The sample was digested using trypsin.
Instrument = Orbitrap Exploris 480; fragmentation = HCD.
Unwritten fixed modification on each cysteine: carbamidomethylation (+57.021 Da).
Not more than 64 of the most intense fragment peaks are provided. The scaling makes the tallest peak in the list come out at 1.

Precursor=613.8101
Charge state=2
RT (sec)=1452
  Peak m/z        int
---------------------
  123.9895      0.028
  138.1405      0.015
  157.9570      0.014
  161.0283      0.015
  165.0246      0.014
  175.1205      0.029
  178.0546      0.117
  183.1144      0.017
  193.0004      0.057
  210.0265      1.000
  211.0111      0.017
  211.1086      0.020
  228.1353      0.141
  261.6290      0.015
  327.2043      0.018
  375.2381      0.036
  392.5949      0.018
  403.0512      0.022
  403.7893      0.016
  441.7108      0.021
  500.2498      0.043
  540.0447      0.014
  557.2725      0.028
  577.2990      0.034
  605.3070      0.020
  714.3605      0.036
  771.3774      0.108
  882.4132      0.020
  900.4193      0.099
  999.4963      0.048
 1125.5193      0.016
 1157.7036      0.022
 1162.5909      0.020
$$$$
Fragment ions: 175.1205 [y1]; 211.1086 [b2-NH3]; 228.1353 [b2]; 327.2043 [b3]; 375.2381 [y3]; 441.7108 [y8-H2O(2+)]; 500.2498 [y9(2+)]; 557.2725 [y10(2+)]; 577.2990 [y5]; 605.3070 [precursor-NH3(2+)]; 714.3605 [y6]; 771.3774 [y7]; 882.4132 [y8-H2O]; 900.4193 [y8]; 999.4963 [y9]
Candidate peptides:
1) LNVEGHSDSLR, 99%
Modified residues: none | Molecular formula: C50H83N17O19 | Share of listed intensity explained: 33% | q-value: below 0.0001 | Neutral mass: 1225.606 Da